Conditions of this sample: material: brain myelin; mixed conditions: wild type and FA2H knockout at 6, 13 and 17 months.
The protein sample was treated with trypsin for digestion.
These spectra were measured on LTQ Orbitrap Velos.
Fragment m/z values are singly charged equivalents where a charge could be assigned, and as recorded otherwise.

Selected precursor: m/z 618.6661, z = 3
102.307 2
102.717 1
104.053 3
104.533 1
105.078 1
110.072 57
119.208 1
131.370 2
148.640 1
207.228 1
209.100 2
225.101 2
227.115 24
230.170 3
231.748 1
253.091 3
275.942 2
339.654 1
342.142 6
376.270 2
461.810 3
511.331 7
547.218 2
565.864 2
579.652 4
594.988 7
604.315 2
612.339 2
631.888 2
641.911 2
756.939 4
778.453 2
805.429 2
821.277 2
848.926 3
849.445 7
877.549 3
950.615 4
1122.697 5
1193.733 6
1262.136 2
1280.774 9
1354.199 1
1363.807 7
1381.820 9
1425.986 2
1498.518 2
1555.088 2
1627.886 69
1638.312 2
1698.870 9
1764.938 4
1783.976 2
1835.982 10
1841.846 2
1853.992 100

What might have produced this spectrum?
(tmt)-SK(tmt)YLATASTMDHA
Est. probability: 0.99
Competing matches: n/a

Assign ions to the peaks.
104.053 [imm. M], 110.072 [imm. H], 227.115 [y2], 230.170 [intact tag], 342.142 [y3], 511.331 [b5^2], 631.888 [b8-H2O^2], 756.939 [b10^2], 950.615 [b4], 1122.697 [b6], 1193.733 [b7], 1280.774 [b8], 1363.807 [b9-H2O], 1381.820 [b9], 1627.886 [b11], 1764.938 [b12], 1853.992 [precursor]

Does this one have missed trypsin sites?
Missed cleavage count: 1; located after K2.